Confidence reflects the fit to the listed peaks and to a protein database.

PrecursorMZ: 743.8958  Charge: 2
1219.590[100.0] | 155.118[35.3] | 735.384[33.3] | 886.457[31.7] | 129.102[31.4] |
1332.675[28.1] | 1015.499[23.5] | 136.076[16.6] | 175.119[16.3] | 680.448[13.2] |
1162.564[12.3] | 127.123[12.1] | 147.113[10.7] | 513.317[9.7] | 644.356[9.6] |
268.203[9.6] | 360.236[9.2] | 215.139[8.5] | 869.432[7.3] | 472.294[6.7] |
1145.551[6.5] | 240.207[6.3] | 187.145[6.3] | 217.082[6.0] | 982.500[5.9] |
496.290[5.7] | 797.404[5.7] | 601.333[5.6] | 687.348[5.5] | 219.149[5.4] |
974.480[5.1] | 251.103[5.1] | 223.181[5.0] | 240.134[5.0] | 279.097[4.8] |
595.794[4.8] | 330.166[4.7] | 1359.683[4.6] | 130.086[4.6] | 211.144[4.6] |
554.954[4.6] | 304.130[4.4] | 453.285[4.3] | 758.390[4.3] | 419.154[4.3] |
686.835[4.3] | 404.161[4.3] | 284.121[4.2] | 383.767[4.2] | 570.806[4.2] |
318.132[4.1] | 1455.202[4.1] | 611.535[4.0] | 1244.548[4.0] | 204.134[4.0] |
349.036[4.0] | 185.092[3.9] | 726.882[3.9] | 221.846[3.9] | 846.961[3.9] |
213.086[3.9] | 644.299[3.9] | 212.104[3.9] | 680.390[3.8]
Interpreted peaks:
175.119: y1 +R
513.317: y4 +PLQ
644.356: y5 +M
886.457: y8 +GGQ
1015.499: y9 +E
1162.564: y10 +F
1219.590: y11 +G
1332.675: y12 +I
155.118: b1 +[Delta:H(2)C(2)]-K
268.203: b2 +I
472.294: b4 +GF
601.333: b5 +E
974.480: b9
496.290: y4-NH3
869.432: y8-NH3
1145.551: y10-NH3
127.123: a1
240.207: a2
735.384: precursor-NH3(2+)
211.144: int PL
Candidates:
1) [Delta:H(2)C(2)]-KIGFEGGQMPLQR (85%)
Modifications: an acetaldehyde adduct on the N-terminus
Calculated mass: 1485.7762 Da
Precursor mass error: +0.6 ppm
Matched intensity: 59%
Cleavages seen: 8 of 12
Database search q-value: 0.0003
Order taken from the database: G6-Q8, P10-Q12

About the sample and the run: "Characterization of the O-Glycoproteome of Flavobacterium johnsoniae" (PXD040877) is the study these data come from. Organism of origin: Flavobacterium johnsoniae UW101. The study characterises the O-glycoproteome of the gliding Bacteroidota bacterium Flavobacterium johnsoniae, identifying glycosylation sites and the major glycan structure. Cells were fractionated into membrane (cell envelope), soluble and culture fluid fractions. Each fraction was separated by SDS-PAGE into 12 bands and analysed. Experimental condition: strain: UW101; extract: SDS-PAGE gel bands, trypsin digest. Protease: trypsin. The spectra were recorded on Orbitrap Fusion Lumos.